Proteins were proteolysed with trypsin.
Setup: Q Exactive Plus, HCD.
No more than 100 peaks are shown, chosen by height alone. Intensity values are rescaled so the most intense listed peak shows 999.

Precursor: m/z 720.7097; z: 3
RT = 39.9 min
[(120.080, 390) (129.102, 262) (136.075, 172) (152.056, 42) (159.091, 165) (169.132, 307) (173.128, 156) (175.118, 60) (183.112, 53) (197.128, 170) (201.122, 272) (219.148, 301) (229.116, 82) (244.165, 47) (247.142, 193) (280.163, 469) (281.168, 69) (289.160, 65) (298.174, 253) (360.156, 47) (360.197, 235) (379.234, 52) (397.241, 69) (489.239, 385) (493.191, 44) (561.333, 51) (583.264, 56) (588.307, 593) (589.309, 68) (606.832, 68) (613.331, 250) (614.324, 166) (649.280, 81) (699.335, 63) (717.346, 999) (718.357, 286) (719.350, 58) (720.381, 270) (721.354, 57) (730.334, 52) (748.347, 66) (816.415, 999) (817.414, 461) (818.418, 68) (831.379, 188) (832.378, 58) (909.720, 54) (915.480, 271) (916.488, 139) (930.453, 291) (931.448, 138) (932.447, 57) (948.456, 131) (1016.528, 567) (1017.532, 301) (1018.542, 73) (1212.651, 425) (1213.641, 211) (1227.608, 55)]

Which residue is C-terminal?
Arginine, R.

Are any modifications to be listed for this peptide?
No, none to report.

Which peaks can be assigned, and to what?
120.080 F immonium
169.132 int. PV-CO
173.128 int. SI-CO
175.118 y(1)
183.112 int. SI-H2O
197.128 int. PV
201.122 int. SI
219.148 a(2)
229.116 int. VE
247.142 b(2)
280.163 int. SIP-H2O
281.168 int. SIP-H2O M+1
289.160 y(2)
298.174 int. SIP
360.197 y(3)
397.241 int. VSIP
489.239 y(4)
493.191 int. FTED
588.307 y(5)
589.309 y(5) M+1
606.832 y(11)^2
649.280 b(6)
699.335 y(6)-H2O
717.346 y(6)
730.334 b(7)-H2O
748.347 b(7)
816.415 y(7)
817.414 y(7) M+1
818.418 y(7) M+2
915.480 y(8)
916.488 y(8) M+1
930.453 b(9)-H2O
931.448 b(9)-H2O M+1
932.447 b(9)-H2O M+2
948.456 b(9)
1016.528 y(9)
1017.532 y(9) M+1
1018.542 y(9) M+2
1212.651 y(11)
1227.608 b(12)-H2O

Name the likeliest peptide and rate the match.
  VFTEDGVSIPVTVVEVEANR (almost certain, 99%)

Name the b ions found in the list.
b2, b6, b7 and b9.

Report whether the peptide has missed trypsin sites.
Zero.